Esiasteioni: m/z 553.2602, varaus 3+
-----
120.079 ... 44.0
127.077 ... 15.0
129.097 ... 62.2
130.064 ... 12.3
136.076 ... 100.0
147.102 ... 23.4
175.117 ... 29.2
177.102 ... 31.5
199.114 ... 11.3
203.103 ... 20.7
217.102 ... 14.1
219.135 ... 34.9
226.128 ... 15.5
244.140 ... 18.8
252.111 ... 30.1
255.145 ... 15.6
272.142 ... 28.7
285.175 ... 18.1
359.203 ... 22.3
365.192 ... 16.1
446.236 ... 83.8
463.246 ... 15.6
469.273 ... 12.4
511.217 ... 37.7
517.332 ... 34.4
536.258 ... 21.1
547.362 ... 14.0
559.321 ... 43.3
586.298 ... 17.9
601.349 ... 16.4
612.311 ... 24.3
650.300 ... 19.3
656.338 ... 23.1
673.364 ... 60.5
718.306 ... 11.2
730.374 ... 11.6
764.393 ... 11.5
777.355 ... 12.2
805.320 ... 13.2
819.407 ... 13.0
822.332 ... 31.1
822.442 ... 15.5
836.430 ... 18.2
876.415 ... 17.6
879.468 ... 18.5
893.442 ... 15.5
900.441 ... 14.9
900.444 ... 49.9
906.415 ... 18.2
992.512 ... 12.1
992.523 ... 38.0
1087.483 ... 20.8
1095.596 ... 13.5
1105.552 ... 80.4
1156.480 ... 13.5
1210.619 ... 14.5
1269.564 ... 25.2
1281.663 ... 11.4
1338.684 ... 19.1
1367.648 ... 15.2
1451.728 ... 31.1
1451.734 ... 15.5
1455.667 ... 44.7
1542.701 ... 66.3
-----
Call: NHLGNNDGYNLSSPR
Estimated probability: 0.99
Modified residues: none
Mass error: -1.0 ppm
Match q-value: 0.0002
Peptide ends: one end was not made by the enzyme
Residues the ladder does not order: N1-H2, G4-N5, S13-P14
Annotation: {"136.076": "immonium Y", "446.236": "y4", "673.364": "y6", "559.321": "y5", "252.111": "b2", "175.117": "y1", "656.338": "y6-NH3", "359.203": "y3", "536.258": "b5", "650.300": "b6", "836.430": "y7", "876.415": "y8-NH3", "365.192": "b3", "255.145": "y2-NH3", "893.442": "y8", "805.320": "b8-NH3", "819.407": "y7-NH3"}

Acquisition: The protease used was trypsin.